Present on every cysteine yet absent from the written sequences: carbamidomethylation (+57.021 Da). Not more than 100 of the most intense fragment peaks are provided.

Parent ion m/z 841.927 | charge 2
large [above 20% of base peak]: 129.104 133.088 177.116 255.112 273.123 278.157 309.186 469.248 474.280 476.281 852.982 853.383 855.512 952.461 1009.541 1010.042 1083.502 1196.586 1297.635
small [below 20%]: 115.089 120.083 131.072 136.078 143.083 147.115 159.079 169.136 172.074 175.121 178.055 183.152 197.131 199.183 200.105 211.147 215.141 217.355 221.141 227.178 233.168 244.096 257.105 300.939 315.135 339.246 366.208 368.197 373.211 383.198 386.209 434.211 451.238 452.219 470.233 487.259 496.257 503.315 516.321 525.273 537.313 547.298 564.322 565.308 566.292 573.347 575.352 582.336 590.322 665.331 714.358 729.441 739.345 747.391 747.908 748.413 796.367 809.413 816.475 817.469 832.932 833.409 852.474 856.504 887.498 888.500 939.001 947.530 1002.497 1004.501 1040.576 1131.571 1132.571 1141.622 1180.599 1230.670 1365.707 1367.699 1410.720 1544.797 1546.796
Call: NGTLTIMVGGNESAYR
Assignment confidence: high
Chemical formula: C70H115N21O25S
Theoretical neutral mass: 1681.8094 Da
Bond coverage: 11 of 15
Taxon: Carnobacterium divergens
Explained peaks: immonium Y = 136.078; b2 = 172.074; y1 = 175.121; b3-H2O = 255.112; b3 = 273.123; b4-H2O = 368.197; int(GTLT) = 373.211; b4 = 386.209; b5-H2O = 469.248; b5-NH3 = 470.233; b5 = 487.259; y4 = 496.257; b6-H2O = 582.336; b7-NH3 = 714.358; y6 = 739.345; y14-H2O++ = 747.391; y7 = 796.367; parent-NH3++ = 833.409; y8 = 853.383; y9 = 952.461; y10 = 1083.502; y11 = 1196.586; y12 = 1297.635; y13 = 1410.720

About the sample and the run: Proteolytic enzyme: trypsin. The mass spectrometer used was Q Exactive HF-X, with HCD as the fragmentation method.